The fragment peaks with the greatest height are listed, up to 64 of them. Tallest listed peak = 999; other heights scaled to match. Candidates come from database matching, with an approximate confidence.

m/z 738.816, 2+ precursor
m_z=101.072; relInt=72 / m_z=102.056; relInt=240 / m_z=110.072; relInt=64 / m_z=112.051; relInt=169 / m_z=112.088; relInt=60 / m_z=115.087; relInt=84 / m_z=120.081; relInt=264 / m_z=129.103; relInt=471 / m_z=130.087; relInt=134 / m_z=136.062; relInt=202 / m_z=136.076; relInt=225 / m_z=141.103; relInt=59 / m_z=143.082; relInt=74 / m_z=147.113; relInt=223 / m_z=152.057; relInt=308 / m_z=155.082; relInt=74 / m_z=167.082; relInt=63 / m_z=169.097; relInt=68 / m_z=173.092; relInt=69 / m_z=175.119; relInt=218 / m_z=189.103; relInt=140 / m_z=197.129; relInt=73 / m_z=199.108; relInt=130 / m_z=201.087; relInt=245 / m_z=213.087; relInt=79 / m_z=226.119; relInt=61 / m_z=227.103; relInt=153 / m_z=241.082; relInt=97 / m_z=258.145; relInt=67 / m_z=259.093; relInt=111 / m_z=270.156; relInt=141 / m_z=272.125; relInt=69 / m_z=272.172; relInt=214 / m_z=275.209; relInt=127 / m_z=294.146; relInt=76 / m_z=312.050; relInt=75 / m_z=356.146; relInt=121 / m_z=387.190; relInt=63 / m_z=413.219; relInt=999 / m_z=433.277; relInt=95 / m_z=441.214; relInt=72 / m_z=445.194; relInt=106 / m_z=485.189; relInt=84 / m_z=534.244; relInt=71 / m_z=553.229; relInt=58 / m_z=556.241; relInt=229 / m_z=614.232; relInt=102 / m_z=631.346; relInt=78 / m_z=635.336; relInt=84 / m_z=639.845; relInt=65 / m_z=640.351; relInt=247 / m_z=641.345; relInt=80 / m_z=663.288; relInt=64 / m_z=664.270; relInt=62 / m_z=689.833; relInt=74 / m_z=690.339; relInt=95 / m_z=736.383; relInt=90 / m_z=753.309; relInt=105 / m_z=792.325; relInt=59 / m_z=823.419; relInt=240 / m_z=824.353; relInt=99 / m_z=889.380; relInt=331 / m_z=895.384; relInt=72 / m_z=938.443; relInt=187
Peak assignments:
* 129.10 = y1-18
* 120.08 = Imm-F
* 823.42 = y8
* 556.24 = b5-98
* 147.11 = y1
* 938.44 = y9
* 130.09 = y1-17
* 275.21 = y2
* 433.28 = y4
* 690.34 = precursor-98^2 13C
* 736.38 = y7
* 635.34 = y6
* 294.15 = b3-98
* 689.83 = precursor-98^2
* 197.13 = a2
* 101.07 = Imm-Q
* 441.21 = b4-98
Match: [Gln->pyro-Glu]-QLS[Phospho]FDSTSDSAKK (confidence 99%)
Modified residues: cyclisation to pyroglutamate on the N-terminus and phosphorylation on S3
Share of listed intensity explained: 29%
Bond coverage: 7 of 12
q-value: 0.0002
From protein: PHD transcription factor (NCU01238, Q1K818)
Location: 389-401
Organism: Neurospora crassa
Precursor neutral mass: 1475.617 Da
Order taken from the database: Q1-F4, S8-D9, S10-A11

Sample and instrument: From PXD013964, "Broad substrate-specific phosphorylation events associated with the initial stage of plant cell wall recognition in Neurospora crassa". The sample under study is from Neurospora crassa. The sample: strain: FGSC 2489; genotype: wild type; medium: Vogel's salts, pre-grown on 2% sucrose; treatment: D-galacturonic acid + L-rhamnose; dose: 1 mM each; time: 2 minute; extract: IMAC phosphopeptide enrichment. The protease used was trypsin. MS instrument: Q Exactive.